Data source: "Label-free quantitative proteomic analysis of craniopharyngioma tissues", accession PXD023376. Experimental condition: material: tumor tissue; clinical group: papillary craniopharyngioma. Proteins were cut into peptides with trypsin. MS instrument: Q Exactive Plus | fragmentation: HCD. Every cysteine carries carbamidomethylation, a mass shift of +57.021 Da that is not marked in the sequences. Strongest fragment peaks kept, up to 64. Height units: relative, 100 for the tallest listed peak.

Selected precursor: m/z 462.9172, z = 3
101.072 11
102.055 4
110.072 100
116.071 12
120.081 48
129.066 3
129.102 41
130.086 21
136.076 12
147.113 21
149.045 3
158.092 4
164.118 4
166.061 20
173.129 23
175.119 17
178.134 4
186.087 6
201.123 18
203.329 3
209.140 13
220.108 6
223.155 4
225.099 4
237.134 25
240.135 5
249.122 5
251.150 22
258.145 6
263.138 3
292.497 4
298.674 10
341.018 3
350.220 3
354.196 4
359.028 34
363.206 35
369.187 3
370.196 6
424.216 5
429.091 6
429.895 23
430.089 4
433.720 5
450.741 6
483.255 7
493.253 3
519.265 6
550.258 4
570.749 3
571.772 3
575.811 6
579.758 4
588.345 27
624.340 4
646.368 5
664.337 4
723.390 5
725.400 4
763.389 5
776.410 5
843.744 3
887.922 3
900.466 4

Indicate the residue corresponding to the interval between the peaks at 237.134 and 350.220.
For a gap of 113.086, the match is leucine or isoleucine (L/I), with residue mass 113.084.

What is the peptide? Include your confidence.
VHLHHVQNFQK (99%)

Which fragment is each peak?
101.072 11 Q immonium
102.055 4 none
110.072 100 H immonium
116.071 12 none
120.081 48 F immonium
129.066 3 none
129.102 41 y(1)-H2O
130.086 21 y(1)-NH3
136.076 12 none
147.113 21 y(1)
149.045 3 none
158.092 4 none
164.118 4 none
166.061 20 none
173.129 23 none
175.119 17 none
178.134 4 none
186.087 6 none
201.123 18 none
203.329 3 none
209.140 13 a(2)
220.108 6 none
223.155 4 none
225.099 4 none
237.134 25 b(2)
240.135 5 none
249.122 5 none
251.150 22 none
258.145 6 y(2)-NH3
263.138 3 none
292.497 4 none
298.674 10 none
341.018 3 none
350.220 3 b(3)
354.196 4 none
359.028 34 none
363.206 35 none
369.187 3 none
370.196 6 none
424.216 5 none
429.091 6 none
429.895 23 y(10)+++
430.089 4 none
433.720 5 none
450.741 6 y(7)++
483.255 7 b(8)++
493.253 3 none
519.265 6 y(8)++
550.258 4 none
570.749 3 none
571.772 3 none
575.811 6 y(9)++
579.758 4 none
588.345 27 none
624.340 4 b(5)
646.368 5 none
664.337 4 y(5)
723.390 5 none
725.400 4 none
763.389 5 none
776.410 5 none
843.744 3 none
887.922 3 none
900.466 4 y(7)